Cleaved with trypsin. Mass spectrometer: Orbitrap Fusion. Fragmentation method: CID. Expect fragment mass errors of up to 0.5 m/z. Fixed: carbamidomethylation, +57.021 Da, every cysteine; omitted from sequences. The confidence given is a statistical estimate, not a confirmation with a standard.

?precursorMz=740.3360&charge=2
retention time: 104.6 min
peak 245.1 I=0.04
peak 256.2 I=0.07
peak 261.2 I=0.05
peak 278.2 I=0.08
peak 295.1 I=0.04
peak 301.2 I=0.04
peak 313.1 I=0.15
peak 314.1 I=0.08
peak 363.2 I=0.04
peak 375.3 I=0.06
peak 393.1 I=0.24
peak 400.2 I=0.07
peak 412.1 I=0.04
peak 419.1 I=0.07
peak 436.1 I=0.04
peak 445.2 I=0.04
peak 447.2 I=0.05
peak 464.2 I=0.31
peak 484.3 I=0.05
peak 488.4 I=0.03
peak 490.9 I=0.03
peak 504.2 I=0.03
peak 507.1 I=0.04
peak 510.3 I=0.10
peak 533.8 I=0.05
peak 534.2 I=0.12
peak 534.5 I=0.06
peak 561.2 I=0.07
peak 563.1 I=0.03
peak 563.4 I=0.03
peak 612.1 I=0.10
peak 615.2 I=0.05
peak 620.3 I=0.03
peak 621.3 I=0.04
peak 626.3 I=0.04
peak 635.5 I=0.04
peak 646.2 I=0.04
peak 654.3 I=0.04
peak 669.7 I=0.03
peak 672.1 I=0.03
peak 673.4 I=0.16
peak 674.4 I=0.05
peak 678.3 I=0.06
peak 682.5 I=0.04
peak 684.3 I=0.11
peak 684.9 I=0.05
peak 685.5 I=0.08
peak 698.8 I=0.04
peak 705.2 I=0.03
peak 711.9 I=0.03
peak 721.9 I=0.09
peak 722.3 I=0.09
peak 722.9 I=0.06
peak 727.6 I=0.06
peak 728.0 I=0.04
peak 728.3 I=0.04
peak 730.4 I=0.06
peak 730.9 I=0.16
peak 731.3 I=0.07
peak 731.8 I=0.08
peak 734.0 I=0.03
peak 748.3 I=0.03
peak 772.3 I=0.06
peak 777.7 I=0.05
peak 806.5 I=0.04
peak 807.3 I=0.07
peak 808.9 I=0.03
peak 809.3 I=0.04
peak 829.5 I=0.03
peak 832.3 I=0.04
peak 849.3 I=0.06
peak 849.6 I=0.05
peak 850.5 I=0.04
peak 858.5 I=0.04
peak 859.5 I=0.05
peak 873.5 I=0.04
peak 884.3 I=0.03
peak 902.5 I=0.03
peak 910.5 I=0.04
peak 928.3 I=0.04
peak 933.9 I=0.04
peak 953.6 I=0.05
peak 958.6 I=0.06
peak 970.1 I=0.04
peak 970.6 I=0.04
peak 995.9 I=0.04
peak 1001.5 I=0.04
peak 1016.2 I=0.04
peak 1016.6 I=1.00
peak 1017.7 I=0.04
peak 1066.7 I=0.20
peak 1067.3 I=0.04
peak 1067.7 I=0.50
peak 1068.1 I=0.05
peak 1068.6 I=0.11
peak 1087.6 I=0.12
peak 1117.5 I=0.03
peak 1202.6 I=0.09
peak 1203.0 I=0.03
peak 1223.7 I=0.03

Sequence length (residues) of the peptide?
A total of 12 residues.

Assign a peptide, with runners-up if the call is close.
YNDAPFVYFGMR
Probability: 0.99
Alternative assignments: none in contention

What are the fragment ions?
363.2 [y3], 510.3 [y4], 673.4 [y5], 1016.6 [y8], 1087.6 [y9], 1202.6 [y10], 278.2 [b2], 393.1 [b3], 464.2 [b4], 561.2 [b5], 970.6 [b8], 1117.5 [b9], 902.5 [y7-NH3], 261.2 [b2-NH3], 447.2 [b4-NH3], 674.4 [y5 isotope], 1017.7 [y8 isotope]

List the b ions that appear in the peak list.
b2, b3, b4, b5, b8 and b9.

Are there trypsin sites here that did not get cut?
None.